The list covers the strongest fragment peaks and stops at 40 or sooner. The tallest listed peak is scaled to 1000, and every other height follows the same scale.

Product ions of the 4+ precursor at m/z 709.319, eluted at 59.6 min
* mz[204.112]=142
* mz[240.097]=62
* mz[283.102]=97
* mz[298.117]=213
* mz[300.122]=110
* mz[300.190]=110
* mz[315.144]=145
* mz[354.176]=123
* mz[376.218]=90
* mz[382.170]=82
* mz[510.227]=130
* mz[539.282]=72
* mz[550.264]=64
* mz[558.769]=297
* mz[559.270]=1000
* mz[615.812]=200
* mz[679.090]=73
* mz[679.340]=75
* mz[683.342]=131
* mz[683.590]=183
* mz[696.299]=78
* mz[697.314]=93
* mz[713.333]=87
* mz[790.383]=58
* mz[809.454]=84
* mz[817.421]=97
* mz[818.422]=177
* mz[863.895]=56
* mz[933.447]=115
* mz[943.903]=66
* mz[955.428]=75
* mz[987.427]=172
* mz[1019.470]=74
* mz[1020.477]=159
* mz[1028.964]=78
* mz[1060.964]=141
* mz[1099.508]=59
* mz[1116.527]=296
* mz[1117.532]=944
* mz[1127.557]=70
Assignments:
376.22,y3 +TQK
539.28,y4 +Y
790.38,y6 +NH
1127.56,y9 +ALH(ox)
863.90,y14^2
943.90,y15^2 +C(cam)
987.43,y16^2 +S
1060.96,y17^2 +F
315.14,b2 +WQ
955.43,y16-CH4SO^2
1028.96,y17-CH4SO^2
298.12,b2-NH3
696.30,b6-H2O
Candidate peptides:
#1 WQEGNVFSC(cam)SVM(ox)HEALH(ox)NHYTQK (confidence 30%)
#2 another sequence or form (confidence 70%)
Neutral mass: 2833.247 Da

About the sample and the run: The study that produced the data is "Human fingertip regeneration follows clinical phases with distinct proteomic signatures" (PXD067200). Species of origin: Homo sapiens. Sample details: material: wound fluid; clinical group: fingertip amputation wound; treatment: silicone finger cap. Enzyme: trypsin. The data come from Q Exactive HF.